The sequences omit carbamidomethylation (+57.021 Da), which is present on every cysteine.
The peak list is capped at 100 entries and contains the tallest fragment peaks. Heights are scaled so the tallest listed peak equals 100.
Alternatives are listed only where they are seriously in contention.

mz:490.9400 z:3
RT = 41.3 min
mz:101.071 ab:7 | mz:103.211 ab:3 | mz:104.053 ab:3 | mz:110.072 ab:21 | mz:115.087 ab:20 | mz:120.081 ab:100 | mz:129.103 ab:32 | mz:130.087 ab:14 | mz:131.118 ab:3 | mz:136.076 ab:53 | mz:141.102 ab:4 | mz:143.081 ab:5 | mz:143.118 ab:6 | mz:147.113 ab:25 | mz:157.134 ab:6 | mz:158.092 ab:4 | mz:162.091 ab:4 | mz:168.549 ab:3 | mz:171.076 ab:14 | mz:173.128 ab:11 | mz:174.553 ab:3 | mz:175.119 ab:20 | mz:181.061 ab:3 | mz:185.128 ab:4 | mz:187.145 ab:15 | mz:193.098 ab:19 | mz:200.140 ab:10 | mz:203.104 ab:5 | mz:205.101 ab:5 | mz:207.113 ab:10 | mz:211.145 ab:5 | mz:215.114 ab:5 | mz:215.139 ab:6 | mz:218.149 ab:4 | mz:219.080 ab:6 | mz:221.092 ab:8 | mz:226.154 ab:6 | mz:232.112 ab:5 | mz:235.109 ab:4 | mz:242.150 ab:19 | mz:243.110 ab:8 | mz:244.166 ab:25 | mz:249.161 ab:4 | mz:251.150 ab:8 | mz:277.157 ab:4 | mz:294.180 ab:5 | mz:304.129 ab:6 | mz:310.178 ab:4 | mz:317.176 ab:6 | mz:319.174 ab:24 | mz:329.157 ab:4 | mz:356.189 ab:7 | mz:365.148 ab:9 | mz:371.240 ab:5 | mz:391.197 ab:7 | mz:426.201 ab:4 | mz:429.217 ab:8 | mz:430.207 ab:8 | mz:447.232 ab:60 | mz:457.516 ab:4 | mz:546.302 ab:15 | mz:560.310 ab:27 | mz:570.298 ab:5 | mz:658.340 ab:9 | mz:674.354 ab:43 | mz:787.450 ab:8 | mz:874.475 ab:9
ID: AALQNVSLNIQSGR 0.99
Elemental formula: C61H107N21O21; Precursor error: +2.1 ppm; Source protein: ABC transporter ATP-binding protein (TPE_0536, S5ZKD2); Precursor neutral mass: 1469.798 Da; Order not fixed by the main ion series: L3-V6, S12-G13
Annotation:
- y1, 175.12
- y3, 319.17
- y4, 447.23
- y5, 560.31
- y6, 674.35
- y7, 787.45
- y8, 874.48
- b2, 143.08
- y1-NH3, 158.09
- y2-NH3, 215.11
- y4-H2O, 429.22
- y4-NH3, 430.21
- a2, 115.09
- imm. Q, 101.07

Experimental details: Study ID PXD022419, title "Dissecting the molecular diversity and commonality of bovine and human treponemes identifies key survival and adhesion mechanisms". Recorded for this sample: organism: Treponema pedis; material: cell pellet. The digest was prepared with trypsin. The mass spectrometer was Q Exactive.